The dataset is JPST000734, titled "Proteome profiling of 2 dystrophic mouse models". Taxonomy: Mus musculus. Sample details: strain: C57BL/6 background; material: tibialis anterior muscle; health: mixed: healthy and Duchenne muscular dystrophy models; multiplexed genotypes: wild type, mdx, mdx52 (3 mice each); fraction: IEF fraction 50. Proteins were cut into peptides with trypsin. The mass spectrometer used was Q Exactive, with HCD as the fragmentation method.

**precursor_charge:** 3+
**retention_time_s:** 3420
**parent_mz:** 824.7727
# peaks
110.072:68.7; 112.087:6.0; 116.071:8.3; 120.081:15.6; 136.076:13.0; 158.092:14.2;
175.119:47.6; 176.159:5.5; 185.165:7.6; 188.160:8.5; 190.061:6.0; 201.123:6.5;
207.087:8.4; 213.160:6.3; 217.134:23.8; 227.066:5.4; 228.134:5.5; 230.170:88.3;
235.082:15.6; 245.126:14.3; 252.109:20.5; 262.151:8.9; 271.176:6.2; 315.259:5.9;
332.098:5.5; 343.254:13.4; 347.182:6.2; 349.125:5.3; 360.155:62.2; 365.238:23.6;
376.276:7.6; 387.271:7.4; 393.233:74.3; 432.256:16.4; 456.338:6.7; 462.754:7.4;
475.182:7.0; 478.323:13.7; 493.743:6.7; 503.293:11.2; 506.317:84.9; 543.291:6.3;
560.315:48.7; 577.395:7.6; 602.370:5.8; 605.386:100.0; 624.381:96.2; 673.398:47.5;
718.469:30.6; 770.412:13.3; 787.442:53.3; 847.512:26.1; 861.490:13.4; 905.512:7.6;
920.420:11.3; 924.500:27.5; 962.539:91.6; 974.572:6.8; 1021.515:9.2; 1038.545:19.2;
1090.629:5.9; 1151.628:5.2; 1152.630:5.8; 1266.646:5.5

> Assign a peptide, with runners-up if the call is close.
1. (tmt)-YIVIEDPFDLNHNLGAGLSR [99%]

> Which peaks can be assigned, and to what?
605.386 → b3
962.539 → b6
230.170 → cleaved tag
506.317 → b2
393.233 → b1
110.072 → H immonium
360.155 → int DPF
787.442 → y8
560.315 → y6
175.119 → y1
673.398 → y7
718.469 → b4
924.500 → y9
847.512 → b5
365.238 → a1
252.109 → int NH
1038.545 → y10
432.256 → y4
120.081 → F immonium
245.126 → y2-NH3
158.092 → y1-NH3
478.323 → a2
770.412 → y8-NH3
136.076 → Y immonium
503.293 → y5
1021.515 → y10-NH3
262.151 → y2
577.395 → a3
185.165 → int IV-CO
462.754 → y9 2+
475.182 → int DPFD
201.123 → int LS
213.160 → int IV
543.291 → y6-NH3
112.087 → R-NH3 immonium
1152.630 → y11 isotope
228.134 → int LN
1266.646 → y12
1151.628 → y11

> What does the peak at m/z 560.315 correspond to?
m/z 560.315, ion y6, the last 6 residues (GAGLSR), charge 1+.

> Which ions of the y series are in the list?
y1, y2, y4, y5, y6, y7, y8, y9, y10, y11 and y12.